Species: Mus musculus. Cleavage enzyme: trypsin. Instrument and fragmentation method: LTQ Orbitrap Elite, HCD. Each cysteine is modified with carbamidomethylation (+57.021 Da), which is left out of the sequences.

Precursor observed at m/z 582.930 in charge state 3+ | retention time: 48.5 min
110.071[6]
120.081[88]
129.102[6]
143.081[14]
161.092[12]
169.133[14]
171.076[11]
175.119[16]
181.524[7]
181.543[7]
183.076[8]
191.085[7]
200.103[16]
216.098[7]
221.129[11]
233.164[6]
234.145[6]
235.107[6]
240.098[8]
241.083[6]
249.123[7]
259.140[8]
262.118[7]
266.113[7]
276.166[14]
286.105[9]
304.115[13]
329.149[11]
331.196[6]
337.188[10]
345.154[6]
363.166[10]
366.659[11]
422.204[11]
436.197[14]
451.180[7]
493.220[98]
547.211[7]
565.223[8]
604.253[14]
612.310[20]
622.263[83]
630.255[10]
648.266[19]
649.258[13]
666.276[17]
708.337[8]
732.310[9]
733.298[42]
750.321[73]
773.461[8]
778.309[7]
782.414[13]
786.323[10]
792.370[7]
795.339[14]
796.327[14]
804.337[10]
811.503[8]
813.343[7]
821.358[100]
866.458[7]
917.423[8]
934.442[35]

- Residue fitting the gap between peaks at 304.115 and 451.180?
  That is a gap of 147.065, so it matches phenylalanine (F) (residue mass 147.068).

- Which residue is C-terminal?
  R = arginine.

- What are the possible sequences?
  1. TSDFNTFLAQEGCTR | 0.99

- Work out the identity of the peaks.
  immonium F at 120.081; a2 at 161.092; b2-H2O at 171.076; y1 at 175.119; int(AQ) at 200.103; int(NT) at 216.098; int(TF-CO) at 221.129; int(TF) at 249.123; y2-NH3 at 259.140; int(FN) at 262.118; y2 at 276.166; b3-H2O at 286.105; b3 at 304.115; int(AQE) at 329.149; int(FNT-H2O) at 345.154; int(FNT) at 363.166; y6-H2O^2 at 366.659; y3 at 436.197; b4 at 451.180; y4 at 493.220; b5-H2O at 547.211; b5 at 565.223; y5-H2O at 604.253; y5 at 622.263; b6-H2O at 648.266; b6 at 666.276; y6-H2O at 732.310; y6-NH3 at 733.298; y6 at 750.321; b7-H2O at 795.339; y7-NH3 at 804.337; b7 at 813.343; y7 at 821.358; y8-NH3 at 917.423; y8 at 934.442

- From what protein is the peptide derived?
  Cysteine and histidine-rich domain-containing protein 1 (Chordc1, Q9D1P4), residues 199 to 213.

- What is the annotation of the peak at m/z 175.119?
  m/z 175.119 = y1; the last residue (R), charge 1+.

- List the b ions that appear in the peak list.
  b3, b4, b5, b6 and b7.

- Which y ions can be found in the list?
  y1, y2, y3, y4, y5, y6, y7 and y8.